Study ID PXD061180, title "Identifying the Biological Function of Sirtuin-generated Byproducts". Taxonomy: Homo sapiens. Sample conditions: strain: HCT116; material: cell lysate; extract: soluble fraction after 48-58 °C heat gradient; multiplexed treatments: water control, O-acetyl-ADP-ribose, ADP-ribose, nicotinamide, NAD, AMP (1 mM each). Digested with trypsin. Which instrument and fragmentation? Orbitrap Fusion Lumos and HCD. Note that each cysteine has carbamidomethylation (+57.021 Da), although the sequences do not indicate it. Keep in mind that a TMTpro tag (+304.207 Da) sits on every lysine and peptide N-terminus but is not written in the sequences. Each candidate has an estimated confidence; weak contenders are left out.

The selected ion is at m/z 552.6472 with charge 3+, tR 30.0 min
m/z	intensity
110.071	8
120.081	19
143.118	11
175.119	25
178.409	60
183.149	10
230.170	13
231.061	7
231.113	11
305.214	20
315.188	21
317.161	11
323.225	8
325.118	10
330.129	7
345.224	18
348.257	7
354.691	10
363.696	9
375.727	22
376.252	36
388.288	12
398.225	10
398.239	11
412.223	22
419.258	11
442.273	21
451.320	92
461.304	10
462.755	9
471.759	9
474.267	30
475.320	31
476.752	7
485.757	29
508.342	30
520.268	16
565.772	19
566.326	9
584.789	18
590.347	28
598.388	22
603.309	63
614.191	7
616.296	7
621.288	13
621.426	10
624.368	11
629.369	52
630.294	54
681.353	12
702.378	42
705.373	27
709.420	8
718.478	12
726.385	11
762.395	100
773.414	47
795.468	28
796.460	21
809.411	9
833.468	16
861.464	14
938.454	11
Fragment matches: [(451.32, "y1 +K"), (508.34, "y2 +G"), (621.43, "y3 +L"), (718.48, "y4 +P"), (419.26, "b1 +N"), (566.33, "b2 +F"), (681.35, "b3 +D"), (809.41, "b4 +Q"), (938.45, "b5 +E"), (120.08, "immonium F"), (305.21, "whole tag")]
Interpretation: NFDQEPLGK (99%)
Mods: only the fixed ones | Intensity explained: 17% | Cleavages seen: 8 of 8 | From protein: Netrin receptor UNC5B (UNC5B, Q8IZJ1) | Protein positions: 154-162 | Protein's organism: Homo sapiens | Measured neutral mass: 1654.920 Da | Residues whose order the peaks leave open: none